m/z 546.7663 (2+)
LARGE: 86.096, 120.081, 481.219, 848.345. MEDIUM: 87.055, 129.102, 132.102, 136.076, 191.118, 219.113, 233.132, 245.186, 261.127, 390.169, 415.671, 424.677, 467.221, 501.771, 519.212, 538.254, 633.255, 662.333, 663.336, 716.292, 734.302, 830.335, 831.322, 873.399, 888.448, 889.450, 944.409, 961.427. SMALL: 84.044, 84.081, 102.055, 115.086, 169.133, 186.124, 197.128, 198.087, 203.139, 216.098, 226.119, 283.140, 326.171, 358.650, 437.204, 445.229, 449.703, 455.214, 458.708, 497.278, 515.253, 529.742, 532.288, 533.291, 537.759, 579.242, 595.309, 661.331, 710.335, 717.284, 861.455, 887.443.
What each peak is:
y1	132.102
y2	245.186
b2	261.127
b3	390.169
b4	519.212
b5	633.255
b6	734.302
b7	848.345
b8	961.427
b2-CH4SO	197.128
b3-CH4SO	326.171
b4-CH4SO	455.214
b6-H2O	716.292
b7-H2O	830.335
b7-NH3	831.322
b8-NH3	944.409
a2	233.132
precursor-H2O++	537.759
precursor-NH3++	538.254
int. NT-H2O	198.087
int. NT	216.098
imm. E-H2O	84.044
imm. L/I	86.096
imm. N	87.055
imm. E	102.055
Match: M(+15.99)LEENTNIL
How sure: firm
Lower-ranked matches: none
Mods: oxidation on M1 | Formula: C45H77N11O18S | Theoretical neutral mass: 1091.5169 Da | Mass error: +1.1 ppm | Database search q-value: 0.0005 | Source protein: Tropomodulin-3 (TMOD3, Q9NYL9) | Residues: 308-316 | Order not shown by the fragments: M1-L2

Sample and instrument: The origin of the sample is Homo sapiens. Sample conditions: run type: fraction series; strain: SK-N-MC expressing HLA-A*02:01; material: cells; health: Ewing sarcoma; treatment: interferon gamma; dose: 100 IU/mL; time: 24 h; extract: HLA class I peptides (bb7.2 immunoprecipitation); fraction: 10. There was no protease digestion in this experiment. Fragmentation was carried out by HCD, with Orbitrap Fusion as the instrument.